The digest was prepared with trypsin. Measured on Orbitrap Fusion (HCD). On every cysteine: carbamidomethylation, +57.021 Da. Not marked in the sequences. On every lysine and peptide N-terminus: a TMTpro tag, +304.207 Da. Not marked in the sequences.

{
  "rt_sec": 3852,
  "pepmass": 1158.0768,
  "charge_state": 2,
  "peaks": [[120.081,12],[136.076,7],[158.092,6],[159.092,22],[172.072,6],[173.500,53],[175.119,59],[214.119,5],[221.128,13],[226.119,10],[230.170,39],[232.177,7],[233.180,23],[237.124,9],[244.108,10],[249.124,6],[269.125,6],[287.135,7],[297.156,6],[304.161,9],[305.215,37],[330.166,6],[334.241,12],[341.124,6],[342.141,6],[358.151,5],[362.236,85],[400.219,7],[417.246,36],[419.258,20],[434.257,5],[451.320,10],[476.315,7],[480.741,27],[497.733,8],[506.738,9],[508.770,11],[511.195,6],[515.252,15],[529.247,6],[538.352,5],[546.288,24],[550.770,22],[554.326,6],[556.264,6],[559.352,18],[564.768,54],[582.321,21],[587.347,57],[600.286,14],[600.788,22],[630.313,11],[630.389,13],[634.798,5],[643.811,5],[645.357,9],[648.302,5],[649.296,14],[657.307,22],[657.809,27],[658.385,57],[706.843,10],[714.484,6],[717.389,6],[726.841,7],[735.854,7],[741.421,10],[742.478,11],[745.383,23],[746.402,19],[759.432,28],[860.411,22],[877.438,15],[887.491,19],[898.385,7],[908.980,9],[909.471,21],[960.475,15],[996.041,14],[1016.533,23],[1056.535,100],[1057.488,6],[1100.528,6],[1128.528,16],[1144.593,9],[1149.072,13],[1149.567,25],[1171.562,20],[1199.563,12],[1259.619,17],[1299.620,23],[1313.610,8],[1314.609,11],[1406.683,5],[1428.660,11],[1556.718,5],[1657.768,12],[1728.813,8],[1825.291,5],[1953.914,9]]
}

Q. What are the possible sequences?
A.
1) GPQATQEQDFYTVELER [almost certain, 99%]

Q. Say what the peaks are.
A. imm. F = 120.081; imm. Y = 136.076; y1-NH3 = 158.092; y1 = 175.119; internal PQ = 226.119; y2-NH3 = 287.135; internal PQA = 297.156; y2 = 304.161; tag ion = 305.215; internal TVE = 330.166; a1 = 334.241; b1 = 362.236; y3-NH3 = 400.219; y3 = 417.246; y4 = 546.288; a3 = 559.352; b3 = 587.347; a4 = 630.389; y5 = 645.357; b4 = 658.385; b5-H2O = 741.421; y6 = 746.402; b5 = 759.432; b6 = 887.491; y7 = 909.471; b7 = 1016.533; y8 = 1056.535; b8 = 1144.593; prec-H2O++ = 1149.072; prec-NH3++ = 1149.567; y9 = 1171.562; b9 = 1259.619; y10 = 1299.620; b10 = 1406.683; y11 = 1428.660; y12 = 1556.718; y13 = 1657.768; y14 = 1728.813; y16 = 1953.914

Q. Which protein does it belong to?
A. Membrane-associated guanylate kinase, WW and PDZ domain-containing protein 1 (Magi1, Q4L1J4), residues 1140 to 1156; the same sequence is also encoded elsewhere (other genes: 1).